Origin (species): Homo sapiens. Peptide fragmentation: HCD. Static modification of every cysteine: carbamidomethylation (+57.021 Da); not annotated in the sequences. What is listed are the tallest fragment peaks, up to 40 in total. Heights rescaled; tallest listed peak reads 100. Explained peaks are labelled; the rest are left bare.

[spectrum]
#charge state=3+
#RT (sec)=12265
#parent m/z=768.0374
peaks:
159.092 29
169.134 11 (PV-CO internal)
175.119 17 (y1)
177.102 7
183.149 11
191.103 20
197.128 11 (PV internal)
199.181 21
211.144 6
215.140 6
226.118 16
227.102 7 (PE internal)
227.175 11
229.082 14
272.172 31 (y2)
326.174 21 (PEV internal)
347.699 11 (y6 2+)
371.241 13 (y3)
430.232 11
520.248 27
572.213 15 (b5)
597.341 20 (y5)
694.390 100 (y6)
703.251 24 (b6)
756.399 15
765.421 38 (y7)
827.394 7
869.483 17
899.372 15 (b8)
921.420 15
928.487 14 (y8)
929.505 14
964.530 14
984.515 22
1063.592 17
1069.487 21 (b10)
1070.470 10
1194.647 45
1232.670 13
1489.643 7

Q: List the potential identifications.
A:
* N(deam)DGHFMPVLGFGTYAPPEVPR - 99%

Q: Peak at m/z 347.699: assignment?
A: That's y6 2+ at m/z 347.699, in other words the last 6 residues (PPEVPR), charge 2+.

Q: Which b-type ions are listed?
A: b5, b6, b8 and b10.

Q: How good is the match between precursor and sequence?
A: The m/z should be 768.0369 in theory, so the error is +0.7 ppm.